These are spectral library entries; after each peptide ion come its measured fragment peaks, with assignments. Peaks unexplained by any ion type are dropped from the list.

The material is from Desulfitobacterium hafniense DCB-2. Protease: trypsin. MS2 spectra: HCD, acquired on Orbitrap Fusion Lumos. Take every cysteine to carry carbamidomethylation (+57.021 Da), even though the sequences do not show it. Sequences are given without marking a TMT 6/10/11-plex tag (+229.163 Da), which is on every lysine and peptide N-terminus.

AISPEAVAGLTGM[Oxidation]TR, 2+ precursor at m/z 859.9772
[
MZ 158.094 INT 5.3 y1-NH3
MZ 175.120 INT 29.6 y1
MZ 230.172 INT 100.0 intact tag
MZ 273.215 INT 22.3 a1
MZ 298.143 INT 5.5 internal PEA
MZ 301.210 INT 44.5 b1
MZ 386.300 INT 9.0 a2
MZ 414.295 INT 26.0 b2
MZ 473.332 INT 8.1 a3
MZ 501.329 INT 22.6 b3
MZ 727.425 INT 11.3 b5
MZ 758.422 INT 8.9 y8-CH4SO
MZ 798.463 INT 19.6 b6
MZ 827.977 INT 40.3 prec-CH4SO++
MZ 869.543 INT 5.5 a7
MZ 897.532 INT 10.7 b7
MZ 928.528 INT 11.2 y10-CH4SO
MZ 1025.592 INT 12.8 b9
MZ 1057.570 INT 4.9 y11-CH4SO
MZ 1154.625 INT 26.9 y12-CH4SO
MZ 1241.659 INT 24.6 y13-CH4SO
MZ 1305.664 INT 6.2 y13
MZ 1354.744 INT 18.8 y14-CH4SO
MZ 1425.776 INT 8.3 b13-H2O
]
Confidence: high, 99%

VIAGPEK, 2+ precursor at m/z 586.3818
[
MZ 155.083 INT 3.9 internal GP
MZ 226.121 INT 3.6 internal AGP
MZ 230.172 INT 100.0 intact tag
MZ 301.247 INT 37.3 a1
MZ 329.242 INT 60.6 b1
MZ 376.280 INT 29.2 y1
MZ 414.332 INT 7.6 a2
MZ 442.328 INT 36.3 b2
MZ 485.370 INT 3.2 a3
MZ 505.324 INT 3.4 y2
MZ 513.366 INT 24.2 b3
MZ 570.388 INT 15.7 b4
MZ 602.378 INT 26.2 y3
MZ 659.400 INT 49.1 y4
MZ 730.438 INT 46.3 y5
MZ 768.490 INT 3.6 a6
MZ 796.485 INT 6.2 b6
MZ 843.523 INT 38.3 y6
]
Confidence: high, 99%

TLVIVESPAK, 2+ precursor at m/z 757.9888
[
MZ 185.166 INT 5.3 internal LV-CO
MZ 213.162 INT 8.4 internal LV
MZ 230.172 INT 74.3 intact tag
MZ 303.226 INT 16.6 a1
MZ 326.247 INT 2.9 internal LVI
MZ 331.221 INT 51.8 b1
MZ 376.279 INT 35.7 y1
MZ 416.311 INT 16.6 a2
MZ 426.295 INT 6.9 b2-H2O
MZ 444.306 INT 87.9 b2
MZ 447.317 INT 7.7 y2
MZ 515.381 INT 19.9 a3
MZ 525.365 INT 2.9 b3-H2O
MZ 543.375 INT 100.0 b3
MZ 544.371 INT 70.8 y3
MZ 613.393 INT 1.9 y4-H2O
MZ 628.466 INT 6.4 a4
MZ 631.404 INT 54.2 y4
MZ 638.448 INT 1.9 b4-H2O
MZ 656.461 INT 63.8 b4
MZ 727.532 INT 2.1 a5
MZ 742.436 INT 8.0 y5-H2O
MZ 748.983 INT 4.6 prec-H2O++
MZ 755.529 INT 28.9 b5
MZ 760.447 INT 37.8 y5
MZ 856.578 INT 4.0 a6
MZ 859.516 INT 39.2 y6
MZ 884.573 INT 34.6 b6
MZ 943.610 INT 3.9 a7
MZ 953.595 INT 3.4 b7-H2O
MZ 971.605 INT 19.8 b7
MZ 972.601 INT 35.4 y7
MZ 1071.669 INT 17.2 y8
MZ 1139.701 INT 1.9 b9
MZ 1184.755 INT 8.3 y9
]
Confidence: high, 99%

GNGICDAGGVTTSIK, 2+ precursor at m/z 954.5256
[
MZ 230.172 INT 100.0 intact tag
MZ 287.195 INT 12.0 b1
MZ 376.280 INT 68.7 y1
MZ 401.238 INT 18.5 b2
MZ 458.261 INT 41.7 b3
MZ 489.365 INT 22.0 y2
MZ 543.351 INT 26.2 a4
MZ 571.345 INT 22.9 b4
MZ 576.397 INT 18.8 y3
MZ 677.448 INT 12.8 y4
MZ 731.377 INT 13.2 b5
MZ 778.494 INT 23.6 y5
MZ 846.406 INT 81.5 b6
MZ 917.444 INT 15.3 b7
MZ 991.605 INT 10.5 y8
MZ 1031.485 INT 37.4 b9
MZ 1062.645 INT 23.4 y9
MZ 1102.565 INT 15.5 a10
MZ 1130.551 INT 12.6 b10
]
Confidence: high, 99%

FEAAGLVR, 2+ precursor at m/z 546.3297
[
MZ 112.088 INT 2.1 imm(R-NH3)
MZ 120.082 INT 7.4 imm(F)
MZ 157.110 INT 2.4 y1-H2O
MZ 158.094 INT 13.0 y1-NH3
MZ 175.120 INT 61.6 y1
MZ 185.166 INT 3.7 internal LV-CO
MZ 200.105 INT 1.9 internal AAG
MZ 213.162 INT 1.8 internal LV
MZ 230.172 INT 41.3 intact tag
MZ 242.152 INT 2.2 internal AGL
MZ 257.163 INT 17.9 y2-NH3
MZ 274.190 INT 4.7 y2
MZ 313.189 INT 3.3 internal AAGL
MZ 329.148 INT 1.7 internal EAAG
MZ 349.247 INT 10.3 a1
MZ 370.248 INT 2.9 y3-NH3
MZ 377.242 INT 13.9 b1
MZ 427.270 INT 3.1 y4-NH3
MZ 444.297 INT 5.0 y4
MZ 478.291 INT 6.5 a2
MZ 498.307 INT 1.7 y5-NH3
MZ 506.286 INT 23.0 b2
MZ 515.335 INT 6.0 y5
MZ 537.323 INT 3.3 prec-H2O++
MZ 549.328 INT 4.1 a3
MZ 577.323 INT 21.8 b3
MZ 586.372 INT 30.1 y6
MZ 620.365 INT 3.3 a4
MZ 648.361 INT 19.1 b4
MZ 677.388 INT 3.2 a5
MZ 697.404 INT 2.2 y7-H2O
MZ 705.382 INT 100.0 b5
MZ 715.415 INT 20.1 y7
MZ 790.472 INT 21.4 a6
MZ 818.467 INT 51.8 b6
MZ 889.539 INT 2.4 a7
MZ 917.536 INT 8.2 b7
]
Confidence: high, 99%

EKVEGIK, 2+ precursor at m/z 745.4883
[
MZ 230.172 INT 100.0 intact tag
MZ 331.221 INT 11.5 a1
MZ 359.216 INT 16.4 b1
MZ 376.279 INT 30.1 y1
MZ 472.800 INT 2.9 b4++
MZ 489.365 INT 6.6 y2
MZ 546.386 INT 29.6 y3
MZ 566.384 INT 8.7 y6++
MZ 657.420 INT 5.2 y4-H2O
MZ 675.430 INT 18.4 y4
MZ 688.482 INT 12.9 a2
MZ 716.477 INT 35.2 b2
MZ 736.482 INT 3.8 prec-H2O++
MZ 774.499 INT 14.3 y5
MZ 787.551 INT 14.4 a3
MZ 815.546 INT 14.9 b3
MZ 916.595 INT 11.2 a4
MZ 944.590 INT 29.2 b4
MZ 1001.612 INT 27.5 b5
MZ 1086.702 INT 19.1 a6
MZ 1114.696 INT 17.3 b6
MZ 1131.759 INT 7.2 y6
]
Confidence: high, 99%